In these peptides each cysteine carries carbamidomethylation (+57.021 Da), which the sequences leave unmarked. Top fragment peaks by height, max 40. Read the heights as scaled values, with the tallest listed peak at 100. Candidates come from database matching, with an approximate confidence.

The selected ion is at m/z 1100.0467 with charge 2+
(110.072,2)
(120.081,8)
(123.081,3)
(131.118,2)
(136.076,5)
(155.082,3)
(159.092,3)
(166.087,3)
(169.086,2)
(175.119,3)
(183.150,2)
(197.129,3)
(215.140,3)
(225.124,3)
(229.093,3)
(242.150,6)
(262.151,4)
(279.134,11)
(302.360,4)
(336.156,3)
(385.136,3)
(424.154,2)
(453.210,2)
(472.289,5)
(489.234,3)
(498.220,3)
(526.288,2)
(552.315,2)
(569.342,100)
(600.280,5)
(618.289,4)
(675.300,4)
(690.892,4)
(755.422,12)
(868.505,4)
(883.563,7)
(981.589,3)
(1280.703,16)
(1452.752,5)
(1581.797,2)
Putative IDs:
1. ELNNFEGDPSDLLWPPLSR | 99%
Formula: C99H147N25O32
Calculated mass: 2198.0644 Da
Error: +6.6 ppm
Matched intensity: 71%
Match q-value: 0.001
Explained peaks: 120.081 imm F; 159.092 imm W; 175.119 y1; 215.140 a2; 225.124 b2-H2O; 229.093 int. NN; 262.151 y2; 453.210 b4-H2O; 472.289 y4; 526.288 int. PSDLL; 552.315 y5-NH3; 569.342 y5; 600.280 b5-H2O; 618.289 b5; 755.422 y6; 868.505 y7; 981.589 y8; 1280.703 y11; 1452.752 y13; 1581.797 y14

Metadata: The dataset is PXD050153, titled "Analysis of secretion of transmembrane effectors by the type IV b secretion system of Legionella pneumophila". The sample was obtained from Legionella pneumophila. Cleavage enzyme: trypsin. Recorded with HCD fragmentation (instrument: Q Exactive).